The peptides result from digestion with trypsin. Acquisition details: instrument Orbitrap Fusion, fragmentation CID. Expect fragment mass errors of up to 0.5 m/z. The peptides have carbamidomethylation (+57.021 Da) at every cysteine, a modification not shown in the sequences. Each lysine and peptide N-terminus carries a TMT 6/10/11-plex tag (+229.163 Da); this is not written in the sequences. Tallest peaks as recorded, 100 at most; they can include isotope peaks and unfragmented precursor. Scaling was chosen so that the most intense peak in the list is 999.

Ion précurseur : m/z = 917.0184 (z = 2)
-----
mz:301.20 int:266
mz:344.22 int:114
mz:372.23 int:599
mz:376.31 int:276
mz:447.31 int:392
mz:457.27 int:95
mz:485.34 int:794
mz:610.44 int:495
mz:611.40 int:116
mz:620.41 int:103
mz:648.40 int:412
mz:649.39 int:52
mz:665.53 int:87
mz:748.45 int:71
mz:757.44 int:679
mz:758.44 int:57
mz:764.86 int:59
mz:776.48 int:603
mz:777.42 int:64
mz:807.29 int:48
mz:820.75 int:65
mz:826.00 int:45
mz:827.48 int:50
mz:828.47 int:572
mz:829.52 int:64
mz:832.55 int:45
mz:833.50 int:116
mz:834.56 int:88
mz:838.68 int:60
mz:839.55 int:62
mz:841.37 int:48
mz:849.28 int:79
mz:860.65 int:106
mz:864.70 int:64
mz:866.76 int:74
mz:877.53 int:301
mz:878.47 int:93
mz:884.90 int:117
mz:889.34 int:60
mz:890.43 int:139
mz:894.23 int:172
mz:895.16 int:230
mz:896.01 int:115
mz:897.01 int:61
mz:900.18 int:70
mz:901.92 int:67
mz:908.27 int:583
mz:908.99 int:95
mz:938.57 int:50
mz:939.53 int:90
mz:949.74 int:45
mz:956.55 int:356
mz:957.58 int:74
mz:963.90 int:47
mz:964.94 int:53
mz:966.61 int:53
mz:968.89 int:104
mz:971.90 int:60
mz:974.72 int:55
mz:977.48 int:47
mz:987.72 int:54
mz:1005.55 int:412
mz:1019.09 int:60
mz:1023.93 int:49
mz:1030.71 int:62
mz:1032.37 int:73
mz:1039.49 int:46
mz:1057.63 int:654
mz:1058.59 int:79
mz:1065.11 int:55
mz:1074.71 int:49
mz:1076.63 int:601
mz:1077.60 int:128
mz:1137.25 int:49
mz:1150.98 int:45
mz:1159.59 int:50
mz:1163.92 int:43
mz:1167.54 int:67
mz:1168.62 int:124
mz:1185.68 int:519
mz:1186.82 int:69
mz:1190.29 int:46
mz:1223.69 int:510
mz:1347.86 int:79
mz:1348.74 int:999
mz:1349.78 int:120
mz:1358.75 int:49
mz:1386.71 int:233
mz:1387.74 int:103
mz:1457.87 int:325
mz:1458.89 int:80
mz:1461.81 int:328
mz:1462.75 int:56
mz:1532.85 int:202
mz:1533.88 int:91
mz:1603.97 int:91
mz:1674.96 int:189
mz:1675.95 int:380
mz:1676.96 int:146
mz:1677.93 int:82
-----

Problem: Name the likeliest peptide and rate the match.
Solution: AAIYQTQAFYAK
Confidence: very high

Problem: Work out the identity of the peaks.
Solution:
301.20  b1
344.22  a2
372.23  b2
376.31  y1
447.31  y2
457.27  a3
485.34  b3
610.44  y3
611.40  y3 iso1
620.41  a4
648.40  b4
649.39  b4 iso1
748.45  a5
757.44  y4
776.48  b5
777.42  b5 iso1
828.47  y5
829.52  y5 iso1
877.53  b6
878.47  b6 iso1
908.27  p-H2O²⁺
908.99  p-NH3²⁺
938.57  y6-H2O
939.53  y6-NH3
956.55  y6
957.58  y6 iso1
1005.55  b7
1057.63  y7
1076.63  b8
1077.60  b8 iso1
1168.62  y8-NH3
1185.68  y8
1186.82  y8 iso1
1223.69  b9
1348.74  y9
1349.78  y9 iso1
1358.75  a10
1386.71  b10
1387.74  b10 iso1
1457.87  b11
1458.89  b11 iso1
1461.81  y10
1462.75  y10 iso1
1532.85  y11
1533.88  y11 iso1

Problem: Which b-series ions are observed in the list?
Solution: b1, b2, b3, b4, b5, b6, b7, b8, b9, b10 and b11.

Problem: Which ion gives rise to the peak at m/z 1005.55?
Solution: The ion b7 gives the peak at m/z 1005.55; it corresponds to the first 7 residues (AAIYQTQ), charge 1+.